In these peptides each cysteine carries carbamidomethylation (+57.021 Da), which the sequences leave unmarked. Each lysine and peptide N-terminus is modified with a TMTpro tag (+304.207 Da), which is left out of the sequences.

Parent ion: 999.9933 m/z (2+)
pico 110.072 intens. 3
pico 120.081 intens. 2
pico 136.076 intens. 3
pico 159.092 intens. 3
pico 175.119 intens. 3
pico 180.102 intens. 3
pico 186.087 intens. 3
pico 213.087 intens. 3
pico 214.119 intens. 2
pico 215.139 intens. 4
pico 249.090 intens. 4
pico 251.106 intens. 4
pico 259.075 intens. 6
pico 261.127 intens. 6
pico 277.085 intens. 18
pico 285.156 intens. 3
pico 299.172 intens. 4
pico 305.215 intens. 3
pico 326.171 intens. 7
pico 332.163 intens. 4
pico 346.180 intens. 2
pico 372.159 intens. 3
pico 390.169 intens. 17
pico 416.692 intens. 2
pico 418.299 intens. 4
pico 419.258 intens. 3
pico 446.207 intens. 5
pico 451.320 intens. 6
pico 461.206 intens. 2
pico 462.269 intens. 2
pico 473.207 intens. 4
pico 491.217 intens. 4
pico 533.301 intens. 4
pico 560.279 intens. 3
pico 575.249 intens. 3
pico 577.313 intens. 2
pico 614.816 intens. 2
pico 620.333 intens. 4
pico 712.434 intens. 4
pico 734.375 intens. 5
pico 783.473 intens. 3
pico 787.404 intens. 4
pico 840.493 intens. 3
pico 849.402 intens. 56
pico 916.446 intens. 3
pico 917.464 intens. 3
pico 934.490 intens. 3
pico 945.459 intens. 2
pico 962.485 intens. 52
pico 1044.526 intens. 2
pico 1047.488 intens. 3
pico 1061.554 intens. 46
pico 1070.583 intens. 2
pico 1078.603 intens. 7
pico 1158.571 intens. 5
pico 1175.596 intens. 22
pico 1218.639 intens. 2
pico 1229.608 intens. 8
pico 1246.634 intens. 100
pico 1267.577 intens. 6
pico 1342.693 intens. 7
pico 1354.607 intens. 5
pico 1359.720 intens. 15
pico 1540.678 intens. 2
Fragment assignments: y2+ at 251.106, b1+ at 419.258, b2+ at 533.301, b3+ at 620.333, b4+ at 734.375, b5+ at 849.402, b6+ at 962.485, b7+ at 1061.554, b8+ at 1175.596, b9+ at 1246.634, b10+ at 1359.720, y3-H2O+ at 346.180, b6-NH3+ at 945.459, b7-NH3+ at 1044.526, b8-NH3+ at 1158.571, b9-NH3+ at 1229.608, b10-NH3+ at 1342.693, a6+ at 934.490, a9+ at 1218.639, internal NA at 186.087, internal VN at 214.119, internal LT at 215.139, internal M[Oxidation]E-CO at 249.090, internal M[Oxidation]E-H2O at 259.075, internal IM[Oxidation] at 261.127, internal M[Oxidation]E at 277.085, internal VNA at 285.156, internal NAI at 299.172, internal AIM[Oxidation] at 332.163, internal IM[Oxidation]E-H2O at 372.159, internal IM[Oxidation]E at 390.169, internal NAIM[Oxidation] at 446.207, internal AIM[Oxidation]E at 461.206, internal M[Oxidation]ELT at 491.217, intact tag at 305.215
Proposed sequence: NNSNDIVNAIM[Oxidation]ELTM - probable; else NNSNDIVNAIMELTM[Oxidation] - unlikely
The fragments leave the site open.
Modified residues: oxidation on M11
Molecular formula: C76[13C]7H140N20[15N]2O30S2
Calculated monoisotopic mass: 1997.9723 Da
Precursor mass error: -0.1 ppm
Explained intensity: 81%
Bond coverage: 11 of 14
Protein: Nascent polypeptide-associated complex subunit alpha isoform X1 (NACA, A0A9F2KTL9)
Order taken from the database: M11-L13, T14-M15

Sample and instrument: Sample: Python bivittatus. Protein cleavage by trypsin. Measured on Q Exactive HF-X. Processing: isotope clusters collapsed and converted to charge 1; other peaks left as measured.